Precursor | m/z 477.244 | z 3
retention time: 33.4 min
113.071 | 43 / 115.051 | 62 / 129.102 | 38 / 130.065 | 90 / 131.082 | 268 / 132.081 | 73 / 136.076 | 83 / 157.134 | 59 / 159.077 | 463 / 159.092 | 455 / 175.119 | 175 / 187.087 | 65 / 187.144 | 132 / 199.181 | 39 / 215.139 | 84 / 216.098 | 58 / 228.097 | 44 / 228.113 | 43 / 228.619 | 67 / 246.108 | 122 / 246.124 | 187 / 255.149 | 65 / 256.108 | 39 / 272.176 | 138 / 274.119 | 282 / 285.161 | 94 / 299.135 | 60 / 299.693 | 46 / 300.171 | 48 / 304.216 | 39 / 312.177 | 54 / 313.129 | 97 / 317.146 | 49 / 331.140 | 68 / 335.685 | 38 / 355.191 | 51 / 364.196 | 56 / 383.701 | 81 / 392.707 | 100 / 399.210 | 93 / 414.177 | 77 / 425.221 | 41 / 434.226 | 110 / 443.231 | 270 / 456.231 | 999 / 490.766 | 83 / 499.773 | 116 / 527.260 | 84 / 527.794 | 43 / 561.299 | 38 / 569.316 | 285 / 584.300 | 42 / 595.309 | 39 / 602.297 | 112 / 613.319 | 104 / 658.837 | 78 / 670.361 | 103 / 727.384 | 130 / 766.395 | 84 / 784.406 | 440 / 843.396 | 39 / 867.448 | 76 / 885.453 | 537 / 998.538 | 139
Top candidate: TGSWLTGGTIGSHR
P(correct): 99%
Molecular formula: C61H96N20O20
Calculated monoisotopic mass: 1428.7110 Da
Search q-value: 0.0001
Protein's organism: Synechocystis sp.
Residues the ladder does not order: T1-G2
Fragment annotation:
113.071 | 43 (?) / 115.051 | 62 (internal GG) / 129.102 | 38 (?) / 130.065 | 90 (?) / 131.082 | 268 (a2) / 132.081 | 73 (?) / 136.076 | 83 (?) / 157.134 | 59 (?) / 159.077 | 463 (b2) / 159.092 | 455 (imm. W) / 175.119 | 175 (y1) / 187.087 | 65 (?) / 187.144 | 132 (internal LT-CO) / 199.181 | 39 (?) / 215.139 | 84 (internal LT) / 216.098 | 58 (internal TGG) / 228.097 | 44 (b3-H2O) / 228.113 | 43 (?) / 228.619 | 67 (y4^2) / 246.108 | 122 (b3) / 246.124 | 187 (internal SW-CO) / 255.149 | 65 (?) / 256.108 | 39 (internal SW-H2O) / 272.176 | 138 (internal WL-CO) / 274.119 | 282 (internal SW) / 285.161 | 94 (y5^2) / 299.135 | 60 (?) / 299.693 | 46 (?) / 300.171 | 48 (internal WL) / 304.216 | 39 (?) / 312.177 | 54 (y2) / 313.129 | 97 (internal GSW-H2O) / 317.146 | 49 (internal TGGT) / 331.140 | 68 (internal GSW) / 335.685 | 38 (y6^2) / 355.191 | 51 (y7-H2O^2) / 364.196 | 56 (y7^2) / 383.701 | 81 (y8-H2O^2) / 392.707 | 100 (y8^2) / 399.210 | 93 (y3) / 414.177 | 77 (b4-H2O) / 425.221 | 41 (?) / 434.226 | 110 (y9-H2O^2) / 443.231 | 270 (y9^2) / 456.231 | 999 (y4) / 490.766 | 83 (y10-H2O^2) / 499.773 | 116 (y10^2) / 527.260 | 84 (b5-H2O) / 527.794 | 43 (?) / 561.299 | 38 (?) / 569.316 | 285 (y5) / 584.300 | 42 (y11-NH3^2) / 595.309 | 39 (?) / 602.297 | 112 (?) / 613.319 | 104 (?) / 658.837 | 78 (?) / 670.361 | 103 (y6) / 727.384 | 130 (y7) / 766.395 | 84 (y8-H2O) / 784.406 | 440 (y8) / 843.396 | 39 (b9-H2O) / 867.448 | 76 (y9-H2O) / 885.453 | 537 (y9) / 998.538 | 139 (y10)

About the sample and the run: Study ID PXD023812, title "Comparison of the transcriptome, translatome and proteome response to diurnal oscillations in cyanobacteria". Organism(s): Synechocystis sp. PCC 6803 substr. GT-I. The study asks why oscillating transcription under day-night cycles does not translate into oscillating protein levels in cyanobacteria. Synechocystis sp. PCC 6803 was grown in a turbidostat photobioreactor under an artificial sinusoidal day-night light regime and sampled at five diurnal time points in duplicate. The runs are the shotgun proteomics layer of a transcriptome, translatome and proteome comparison. The sample: strain: PCC 6803 substrain GT-I; material: cells; medium: BG-11; setting: turbidostat photobioreactor, artificial day-night light regime, 7% CO2. Proteolysis was carried out with trypsin. The instrument was Q Exactive HF, and the fragmentation method was HCD.